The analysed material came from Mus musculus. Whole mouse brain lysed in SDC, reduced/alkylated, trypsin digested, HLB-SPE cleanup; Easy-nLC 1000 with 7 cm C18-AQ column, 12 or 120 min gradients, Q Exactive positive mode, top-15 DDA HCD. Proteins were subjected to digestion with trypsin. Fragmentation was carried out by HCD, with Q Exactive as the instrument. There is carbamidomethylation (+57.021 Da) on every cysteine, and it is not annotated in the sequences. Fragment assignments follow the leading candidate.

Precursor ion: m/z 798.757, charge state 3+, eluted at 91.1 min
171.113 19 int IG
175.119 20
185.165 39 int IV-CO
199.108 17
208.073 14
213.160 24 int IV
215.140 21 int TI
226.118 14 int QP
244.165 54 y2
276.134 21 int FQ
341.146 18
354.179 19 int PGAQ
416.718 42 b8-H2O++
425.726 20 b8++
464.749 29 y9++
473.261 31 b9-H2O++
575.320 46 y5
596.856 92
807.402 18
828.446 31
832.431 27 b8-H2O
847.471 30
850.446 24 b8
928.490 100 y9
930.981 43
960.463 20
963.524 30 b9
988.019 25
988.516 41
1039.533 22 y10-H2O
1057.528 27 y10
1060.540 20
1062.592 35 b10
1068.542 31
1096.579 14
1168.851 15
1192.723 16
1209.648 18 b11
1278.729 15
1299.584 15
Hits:
* HIGNDIVTIVFQEPGAQPFSPK, highly likely
Modified residues: none; Share of listed intensity explained: 57%; Bond coverage: 8 of 21; Species: Mus musculus